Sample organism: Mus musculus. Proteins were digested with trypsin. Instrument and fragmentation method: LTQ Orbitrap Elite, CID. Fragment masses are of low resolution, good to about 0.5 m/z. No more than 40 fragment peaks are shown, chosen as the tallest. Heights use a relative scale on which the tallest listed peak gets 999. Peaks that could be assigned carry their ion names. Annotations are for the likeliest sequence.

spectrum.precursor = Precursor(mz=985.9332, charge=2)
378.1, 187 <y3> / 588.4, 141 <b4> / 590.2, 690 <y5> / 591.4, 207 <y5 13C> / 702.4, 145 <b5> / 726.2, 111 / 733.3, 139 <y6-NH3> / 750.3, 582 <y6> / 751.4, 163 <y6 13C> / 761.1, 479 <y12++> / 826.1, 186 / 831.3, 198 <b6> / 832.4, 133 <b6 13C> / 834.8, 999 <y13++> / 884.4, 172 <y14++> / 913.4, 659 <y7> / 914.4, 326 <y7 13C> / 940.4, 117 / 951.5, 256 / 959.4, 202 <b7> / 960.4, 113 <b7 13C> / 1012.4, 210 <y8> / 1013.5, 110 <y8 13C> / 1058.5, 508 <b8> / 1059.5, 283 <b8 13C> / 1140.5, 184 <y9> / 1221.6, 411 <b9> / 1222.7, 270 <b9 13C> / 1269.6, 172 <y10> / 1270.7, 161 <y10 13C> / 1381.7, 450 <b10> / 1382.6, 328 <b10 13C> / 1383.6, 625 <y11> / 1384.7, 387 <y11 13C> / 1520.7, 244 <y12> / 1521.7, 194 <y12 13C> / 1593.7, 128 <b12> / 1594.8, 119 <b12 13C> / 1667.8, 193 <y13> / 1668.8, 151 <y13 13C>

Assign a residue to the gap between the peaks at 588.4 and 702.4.
Observed difference: 114.0. Matching residue: asparagine (N). Residue mass: 114.0.

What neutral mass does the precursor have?
That works out to 1969.852 Da: (m/z − 1.00728) × 2.

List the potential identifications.
[Carbamidomethyl]-FVFHNEQVYC[Carbamidomethyl]PDC[Carbamidomethyl]AK (85%)